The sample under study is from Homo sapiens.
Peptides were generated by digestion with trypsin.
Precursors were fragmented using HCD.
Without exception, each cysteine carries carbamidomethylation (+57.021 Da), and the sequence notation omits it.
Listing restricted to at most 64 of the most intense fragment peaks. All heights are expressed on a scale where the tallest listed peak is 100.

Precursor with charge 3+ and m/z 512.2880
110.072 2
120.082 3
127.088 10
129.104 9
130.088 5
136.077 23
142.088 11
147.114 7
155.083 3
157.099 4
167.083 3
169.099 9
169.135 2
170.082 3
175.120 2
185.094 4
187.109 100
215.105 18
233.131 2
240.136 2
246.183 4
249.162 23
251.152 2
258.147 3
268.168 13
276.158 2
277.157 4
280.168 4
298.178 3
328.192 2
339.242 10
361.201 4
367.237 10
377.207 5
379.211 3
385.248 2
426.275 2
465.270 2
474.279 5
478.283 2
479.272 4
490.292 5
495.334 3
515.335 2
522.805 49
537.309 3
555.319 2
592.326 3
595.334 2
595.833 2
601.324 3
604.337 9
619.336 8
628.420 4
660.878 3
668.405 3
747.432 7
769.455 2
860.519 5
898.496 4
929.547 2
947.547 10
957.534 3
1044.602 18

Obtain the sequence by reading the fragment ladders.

The precursor has m/z 512.2880 and charge 3+, which gives a neutral mass of 1533.842 Da.

The y series is read from the C-terminus and starts from water plus a proton (19.018):
y1 147.114: +128.096 = K
y2 276.158: +129.044 = E
y3 377.207: +101.049 = T
y4 490.292: +113.085 = L/I
y5 619.336: +129.044 = E
y6 747.432: +128.096 = K
y7 860.519: +113.087 = L/I
y8 947.547: +87.028 = S
y9 1044.602: +97.055 = P
Delta mass, final y ion to intact peptide (MH+): 490.25 = a gap, left open

The b ladder begins at 1.007 (a proton) and is read from the N-terminus:
b2 215.105: +214.098 = possibly D + V
b3 328.192: +113.087 = L/I

From b 328.192, y 1044.602 and the neutral mass: 163.06 = Y

That gives (214.098 Da)LYPSLKELTEK; these steps do not settle the rest. L = Leu or Ile.

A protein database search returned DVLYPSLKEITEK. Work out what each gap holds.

The gap of 214.098 is DV, calculated 214.095.
Total: 1533.829 Da calculated, 1533.842 Da from the precursor.

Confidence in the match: high, 99%
Marked peaks: 187.109 is a2+, 522.805 is y9++, 249.162 is int. LY-CO, 136.077 is imm(Y), 1044.602 is y9+, 215.105 is b2+, 947.547 is y8+, 604.337 is y10++, 129.104 is y1-H2O+, 619.336 is y5+, 147.114 is y1+, 747.432 is y6+, 860.519 is y7+, 474.279 is y8++, 377.207 is y3+, 130.088 is y1-NH3+, 490.292 is y4+, 185.094 is int. PS, 280.168 is int. PSL-H2O, 277.157 is int. LY, 157.099 is int. PS-CO, 258.147 is y2-H2O+, 668.405 is int. PSLKEI, 298.178 is int. PSL, 601.324 is y5-H2O+, 660.878 is y11++, 167.083 is int. PS-H2O, 595.833 is y10-H2O++ M+1, 595.334 is y10-H2O++, 555.319 is int. PSLKE, 426.275 is int. PSLK, 929.547 is y8-H2O+, 328.192 is b3+, 276.158 is y2+, 465.270 is y8-H2O++